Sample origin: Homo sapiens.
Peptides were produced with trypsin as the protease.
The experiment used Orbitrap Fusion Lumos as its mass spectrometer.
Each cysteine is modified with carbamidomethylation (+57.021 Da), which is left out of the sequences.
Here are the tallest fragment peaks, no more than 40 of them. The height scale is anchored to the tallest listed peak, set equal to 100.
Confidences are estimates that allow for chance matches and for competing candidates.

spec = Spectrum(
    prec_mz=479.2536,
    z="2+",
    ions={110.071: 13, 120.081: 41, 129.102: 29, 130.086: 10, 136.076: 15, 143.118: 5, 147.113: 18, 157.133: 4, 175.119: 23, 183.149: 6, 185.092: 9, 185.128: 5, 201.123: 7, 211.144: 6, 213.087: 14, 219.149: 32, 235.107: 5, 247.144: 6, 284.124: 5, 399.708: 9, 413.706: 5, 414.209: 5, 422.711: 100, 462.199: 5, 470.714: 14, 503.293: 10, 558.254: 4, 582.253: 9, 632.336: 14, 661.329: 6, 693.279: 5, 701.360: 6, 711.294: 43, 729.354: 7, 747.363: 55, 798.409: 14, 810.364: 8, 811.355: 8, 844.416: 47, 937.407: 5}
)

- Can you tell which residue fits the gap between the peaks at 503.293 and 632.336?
  Peak-to-peak difference 129.043; matches glutamate (E), residue mass 129.043.

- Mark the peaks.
  175.119: y1; 503.293: y4; 632.336: y5; 747.363: y6; 844.416: y7; 422.711: y7^2; 211.144: b2; 729.354: y6-18; 413.706: y7-18^2; 183.149: a2; 185.092: internal PS[Formyl]-28; 213.087: internal PS[Formyl]

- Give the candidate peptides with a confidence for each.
  IPS[Formyl]ETLNR 0.90

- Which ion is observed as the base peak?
  That's y7^2 at m/z 422.711, in other words the last 7 residues (PSETLNR), charge 2+.

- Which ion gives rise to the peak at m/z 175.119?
  The ion at m/z 175.119 is y1, corresponding to the last residue (R), charge 1+.